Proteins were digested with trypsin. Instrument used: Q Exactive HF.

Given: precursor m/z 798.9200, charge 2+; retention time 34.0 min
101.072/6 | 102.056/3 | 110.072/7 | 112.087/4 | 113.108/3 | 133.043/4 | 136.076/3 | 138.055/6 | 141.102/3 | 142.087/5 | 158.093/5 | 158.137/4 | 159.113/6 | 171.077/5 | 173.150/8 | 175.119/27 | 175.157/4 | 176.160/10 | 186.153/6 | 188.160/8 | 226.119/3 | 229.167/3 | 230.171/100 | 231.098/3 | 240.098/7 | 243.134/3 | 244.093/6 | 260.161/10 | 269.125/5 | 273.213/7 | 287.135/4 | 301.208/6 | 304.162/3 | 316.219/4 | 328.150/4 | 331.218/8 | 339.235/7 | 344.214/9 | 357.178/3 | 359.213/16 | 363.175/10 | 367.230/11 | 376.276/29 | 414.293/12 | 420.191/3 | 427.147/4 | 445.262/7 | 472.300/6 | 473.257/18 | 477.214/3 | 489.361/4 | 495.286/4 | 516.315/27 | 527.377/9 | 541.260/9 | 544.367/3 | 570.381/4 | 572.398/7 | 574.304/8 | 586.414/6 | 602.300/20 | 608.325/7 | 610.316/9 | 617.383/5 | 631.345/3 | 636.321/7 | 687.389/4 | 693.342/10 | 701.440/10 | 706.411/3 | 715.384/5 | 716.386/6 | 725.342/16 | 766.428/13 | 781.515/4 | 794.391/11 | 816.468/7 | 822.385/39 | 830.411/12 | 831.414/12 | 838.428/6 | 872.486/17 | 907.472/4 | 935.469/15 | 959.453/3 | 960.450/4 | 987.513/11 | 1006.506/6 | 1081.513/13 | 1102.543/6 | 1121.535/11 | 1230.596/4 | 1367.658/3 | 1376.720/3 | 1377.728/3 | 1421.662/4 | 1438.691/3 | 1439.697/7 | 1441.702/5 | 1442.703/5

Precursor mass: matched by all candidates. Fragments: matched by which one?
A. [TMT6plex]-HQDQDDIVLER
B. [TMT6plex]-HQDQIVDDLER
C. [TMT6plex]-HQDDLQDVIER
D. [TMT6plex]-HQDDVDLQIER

C, peptide [TMT6plex]-HQDDLQDVIER.

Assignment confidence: very high, 99%
Peak assignments:
| m/z | ion |
|---|---|
| 101.07 | imm(Q) |
| 102.06 | imm(E) |
| 110.07 | imm(H) |
| 112.09 | imm(R-NH3) |
| 158.09 | y1-NH3 |
| 175.12 | y1 |
| 230.17 | tag ion |
| 287.14 | y2-NH3 |
| 304.16 | y2 |
| 339.24 | a1 |
| 357.18 | internal DLQ |
| 367.23 | b1 |
| 495.29 | b2 |
| 516.32 | y4 |
| 541.26 | b7++ |
| 610.32 | b3 |
| 631.35 | y5 |
| 725.34 | b4 |
| 838.43 | b5 |
| 872.49 | y7 |
| 987.51 | y8 |
| 1081.51 | b7 |
| 1102.54 | y9 |
| 1230.60 | y10 |
Further peaks fit a co-eluting peptide: [TMT6plex]-NEEIDEM[Oxidation]IK[TMT6plex]/2 at m/z 797.93, with y1 376.28, b2 473.26, y2 489.36, b3 602.30, b4 715.38, b5 830.41, b6 959.45